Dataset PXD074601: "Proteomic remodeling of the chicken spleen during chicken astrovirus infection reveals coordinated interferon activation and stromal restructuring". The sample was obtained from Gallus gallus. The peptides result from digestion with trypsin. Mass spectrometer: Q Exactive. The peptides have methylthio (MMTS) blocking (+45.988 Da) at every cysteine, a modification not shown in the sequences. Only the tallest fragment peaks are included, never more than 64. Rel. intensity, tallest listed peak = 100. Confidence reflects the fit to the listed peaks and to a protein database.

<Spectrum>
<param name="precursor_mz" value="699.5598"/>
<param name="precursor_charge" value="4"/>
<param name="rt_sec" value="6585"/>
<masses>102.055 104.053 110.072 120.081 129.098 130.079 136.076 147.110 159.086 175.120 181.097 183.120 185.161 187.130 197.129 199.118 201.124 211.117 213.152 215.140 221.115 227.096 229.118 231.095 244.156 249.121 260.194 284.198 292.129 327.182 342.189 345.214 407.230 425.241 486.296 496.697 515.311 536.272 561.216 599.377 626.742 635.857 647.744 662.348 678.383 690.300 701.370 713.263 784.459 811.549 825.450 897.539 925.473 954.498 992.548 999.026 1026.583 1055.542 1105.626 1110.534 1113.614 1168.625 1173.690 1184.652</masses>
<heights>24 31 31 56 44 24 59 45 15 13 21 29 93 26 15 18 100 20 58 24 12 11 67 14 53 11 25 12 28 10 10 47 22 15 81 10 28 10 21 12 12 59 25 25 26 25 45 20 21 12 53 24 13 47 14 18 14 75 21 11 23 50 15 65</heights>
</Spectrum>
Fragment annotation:
m/z 147.110: y1 +K
m/z 925.473: y8
m/z 647.744: b10^2+
m/z 713.263: b11^2+ +M
m/z 102.055: imm. E
m/z 104.053: imm. M
m/z 110.072: imm. H
m/z 120.081: imm. F
Peptide candidates:
1) [Acetyl]-MEDFHPHNDEMIFNADEAHNIVK (0.60)
2) anything else (0.40)
Neutral mass: 2794.210 Da
Probable co-eluting peptide: EVLTEFYGITPK/2 at m/z 698.87, with b2 229.118, y3 345.214, y6 678.383, y7 825.450, y8 954.498, y9 1055.542, y10 1168.625